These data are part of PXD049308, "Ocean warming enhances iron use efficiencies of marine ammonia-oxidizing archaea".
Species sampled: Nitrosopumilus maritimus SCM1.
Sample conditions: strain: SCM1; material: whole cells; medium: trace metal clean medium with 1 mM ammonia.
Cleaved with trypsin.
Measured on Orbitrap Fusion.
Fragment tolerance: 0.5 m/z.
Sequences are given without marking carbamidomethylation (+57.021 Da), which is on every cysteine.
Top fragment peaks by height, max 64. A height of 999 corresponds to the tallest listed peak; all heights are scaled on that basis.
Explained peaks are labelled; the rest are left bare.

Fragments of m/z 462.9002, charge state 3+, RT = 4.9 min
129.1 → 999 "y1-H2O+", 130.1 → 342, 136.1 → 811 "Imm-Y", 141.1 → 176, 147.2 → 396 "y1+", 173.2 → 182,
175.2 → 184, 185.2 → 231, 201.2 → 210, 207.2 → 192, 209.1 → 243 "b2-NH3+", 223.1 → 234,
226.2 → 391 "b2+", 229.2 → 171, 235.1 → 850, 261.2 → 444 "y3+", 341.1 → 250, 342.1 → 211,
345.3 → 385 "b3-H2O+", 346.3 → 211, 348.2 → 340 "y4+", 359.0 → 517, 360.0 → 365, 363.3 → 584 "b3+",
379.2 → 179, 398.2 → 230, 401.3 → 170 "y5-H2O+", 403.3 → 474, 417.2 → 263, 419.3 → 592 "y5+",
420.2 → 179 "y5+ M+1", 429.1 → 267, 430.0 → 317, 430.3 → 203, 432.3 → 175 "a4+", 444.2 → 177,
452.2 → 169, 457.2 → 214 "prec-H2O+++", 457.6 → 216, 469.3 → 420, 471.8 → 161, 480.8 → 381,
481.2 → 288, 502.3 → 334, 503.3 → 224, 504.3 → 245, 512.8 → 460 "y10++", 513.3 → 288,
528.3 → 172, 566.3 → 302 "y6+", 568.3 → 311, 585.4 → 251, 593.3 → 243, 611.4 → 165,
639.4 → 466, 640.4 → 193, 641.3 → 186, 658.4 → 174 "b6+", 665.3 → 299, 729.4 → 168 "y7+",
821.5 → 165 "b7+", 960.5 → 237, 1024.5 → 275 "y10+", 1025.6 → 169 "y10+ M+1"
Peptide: KPHPPTYM[Oxidation]ASGGK (99%)
PTMs: oxidation on M8
Theoretical neutral mass: 1385.6762 Da
Error: +1.9 ppm
Matched intensity: 40%
Protein match: Luciferase family protein (Nmar_1109, A9A4M7)